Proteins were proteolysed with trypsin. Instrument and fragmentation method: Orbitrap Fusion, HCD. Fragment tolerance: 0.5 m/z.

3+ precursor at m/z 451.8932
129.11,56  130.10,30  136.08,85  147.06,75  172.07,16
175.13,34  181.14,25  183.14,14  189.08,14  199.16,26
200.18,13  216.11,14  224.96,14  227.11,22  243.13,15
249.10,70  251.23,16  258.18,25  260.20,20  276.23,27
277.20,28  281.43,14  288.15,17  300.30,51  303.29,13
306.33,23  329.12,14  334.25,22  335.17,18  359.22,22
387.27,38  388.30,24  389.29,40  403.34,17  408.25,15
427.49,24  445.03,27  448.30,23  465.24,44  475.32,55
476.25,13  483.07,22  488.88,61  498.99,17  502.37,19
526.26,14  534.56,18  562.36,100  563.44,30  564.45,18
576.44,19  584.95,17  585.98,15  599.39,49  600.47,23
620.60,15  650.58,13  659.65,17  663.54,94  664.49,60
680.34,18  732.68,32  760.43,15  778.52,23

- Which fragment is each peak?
  147.06 y1, 260.20 y2, 388.30 y3, 475.32 y4, 562.36 y5, 663.54 y6, 778.52 y7, 277.20 b2, 334.25 b3, 448.30 b4, 129.11 y1-H2O, 249.10 a2, 136.08 imm(Y), 476.25 y4 M+1, 563.44 y5 M+1

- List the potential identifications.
  - IYGNQDTSSQLK (near certain, 99%)